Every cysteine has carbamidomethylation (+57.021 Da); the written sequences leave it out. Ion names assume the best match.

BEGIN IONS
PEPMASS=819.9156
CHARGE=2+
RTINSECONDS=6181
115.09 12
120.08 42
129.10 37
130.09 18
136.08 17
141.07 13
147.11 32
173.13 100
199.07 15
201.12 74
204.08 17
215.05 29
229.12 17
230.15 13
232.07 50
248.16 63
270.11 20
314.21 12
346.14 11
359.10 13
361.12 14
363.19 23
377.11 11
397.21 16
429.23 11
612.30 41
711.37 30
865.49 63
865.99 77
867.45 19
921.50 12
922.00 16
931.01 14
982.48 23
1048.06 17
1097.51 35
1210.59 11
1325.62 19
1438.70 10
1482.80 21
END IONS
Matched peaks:
m/z 173.13: a2
m/z 201.12: b2
m/z 612.30: y5
m/z 129.10: y1-H2O
m/z 1097.51: y10
m/z 147.11: y1
m/z 711.37: y6
m/z 982.48: y9
m/z 867.45: y8
m/z 1325.62: y12
m/z 130.09: y1-NH3
m/z 229.12: int. LD
m/z 136.08: imm. Y
m/z 397.21: y3
m/z 314.21: b3
m/z 429.23: b4
m/z 1210.59: y11
m/z 1438.70: y13
Putative IDs:
1. SILDLDDGVVSQSYK [75%]
2. anything else [25%]
Measured neutral mass: 1637.817 Da

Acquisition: Source organism: Sparus aurata. Experimental condition: material: skin mucus; treatment: hypoxia. The peptides result from digestion with trypsin. Instrument of acquisition: Q Exactive.